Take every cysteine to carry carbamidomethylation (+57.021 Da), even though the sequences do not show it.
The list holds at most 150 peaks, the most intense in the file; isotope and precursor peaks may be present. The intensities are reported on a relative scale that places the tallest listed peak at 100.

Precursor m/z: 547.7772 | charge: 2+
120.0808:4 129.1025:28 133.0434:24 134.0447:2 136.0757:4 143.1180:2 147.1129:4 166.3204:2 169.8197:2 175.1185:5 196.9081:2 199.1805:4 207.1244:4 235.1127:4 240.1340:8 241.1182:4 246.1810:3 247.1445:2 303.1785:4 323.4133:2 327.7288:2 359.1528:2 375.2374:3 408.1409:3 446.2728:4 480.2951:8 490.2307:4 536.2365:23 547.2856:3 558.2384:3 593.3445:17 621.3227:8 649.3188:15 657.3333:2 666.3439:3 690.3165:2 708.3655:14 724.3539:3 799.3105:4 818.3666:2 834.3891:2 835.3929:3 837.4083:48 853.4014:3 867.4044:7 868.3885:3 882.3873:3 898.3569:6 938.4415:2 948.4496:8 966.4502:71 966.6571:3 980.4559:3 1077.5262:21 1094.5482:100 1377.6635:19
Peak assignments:
175.1185,y1
375.2374,y3
446.2728,y4
593.3445,y5
708.3655,y6
837.4083,y7
966.4502,y8
240.1340,b2-H2O
241.1182,b2-NH3
1094.5482,parent
120.0808,imm(F)
Putative peptide: KEEDFASLR 0.99
Molecular formula: C47H75N13O17 | Matched intensity: 51% | Bonds covered: 7 of 8 | Protein match: CDK-activating kinase assembly factor MAT1 (LOC113499156, A0A7E5W3V7) | Taxon: Trichoplusia ni | Measured neutral mass: 1093.540 Da | Stretches of unproven order: S7-L8

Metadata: Species listed for the study: Spodoptera frugiperda and Trichoplusia ni. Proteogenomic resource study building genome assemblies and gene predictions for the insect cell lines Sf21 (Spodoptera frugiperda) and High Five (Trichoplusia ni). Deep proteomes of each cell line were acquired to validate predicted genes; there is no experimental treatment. The sample: strain: High Five; material: cells; extract: tryptic peptides, high pH reversed-phase prefractionated; method: MaxQuant Andromeda peak list, HCD FTMS. Proteins were proteolysed with trypsin. The peak lists were processed by MaxQuant, which moves fragments of known charge to their 1+ m/z.